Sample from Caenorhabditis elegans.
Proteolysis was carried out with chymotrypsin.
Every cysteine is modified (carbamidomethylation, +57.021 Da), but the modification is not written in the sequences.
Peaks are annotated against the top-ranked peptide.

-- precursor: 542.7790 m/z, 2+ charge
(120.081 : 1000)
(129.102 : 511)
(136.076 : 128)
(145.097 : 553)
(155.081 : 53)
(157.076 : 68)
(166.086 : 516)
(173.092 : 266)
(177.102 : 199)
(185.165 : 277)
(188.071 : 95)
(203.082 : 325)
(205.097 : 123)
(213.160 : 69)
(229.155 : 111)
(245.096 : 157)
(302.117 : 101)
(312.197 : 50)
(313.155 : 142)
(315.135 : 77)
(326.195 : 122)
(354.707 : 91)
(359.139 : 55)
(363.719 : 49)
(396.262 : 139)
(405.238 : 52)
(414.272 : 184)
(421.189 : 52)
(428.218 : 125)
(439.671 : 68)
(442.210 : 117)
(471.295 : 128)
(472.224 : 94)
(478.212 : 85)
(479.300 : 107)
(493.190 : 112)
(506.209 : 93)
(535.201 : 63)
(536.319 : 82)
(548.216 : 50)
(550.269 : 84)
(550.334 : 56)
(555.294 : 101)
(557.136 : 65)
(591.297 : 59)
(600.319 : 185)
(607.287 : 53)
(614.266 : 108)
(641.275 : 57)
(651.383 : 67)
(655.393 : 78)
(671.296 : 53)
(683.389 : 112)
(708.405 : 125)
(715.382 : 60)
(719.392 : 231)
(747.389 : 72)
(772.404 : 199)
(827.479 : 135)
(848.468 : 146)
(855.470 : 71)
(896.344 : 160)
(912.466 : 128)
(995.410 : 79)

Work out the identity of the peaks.
166.086 is y1 | 313.155 is y2 | 614.266 is y5 | 912.466 is y8 | 173.092 is b2 | 414.272 is b4 | 471.295 is b5 | 715.382 is b7 | 772.404 is b8 | 550.269 is y5-CH4SO | 607.287 is y6-CH4SO | 848.468 is y8-CH4SO | 155.081 is b2-H2O | 396.262 is b4-H2O | 550.334 is b6-H2O | 651.383 is b7-CH4SO | 708.405 is b8-CH4SO | 855.470 is b9-CH4SO | 145.097 is a2 | 302.117 is int GPM[Oxidation] | 359.139 is int GPM[Oxidation]G | 120.081 is imm(F)

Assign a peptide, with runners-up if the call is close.
1. TAKLGPM[Oxidation]GFF: 0.99

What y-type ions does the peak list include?
y1, y2, y5 and y8.

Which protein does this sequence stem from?
Mitochondrial dicarboxylate carrier (slc-25a10, G5EE96), residues 245 to 254.

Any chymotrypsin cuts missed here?
No cut occurred after L4 and F9, so the count is 2.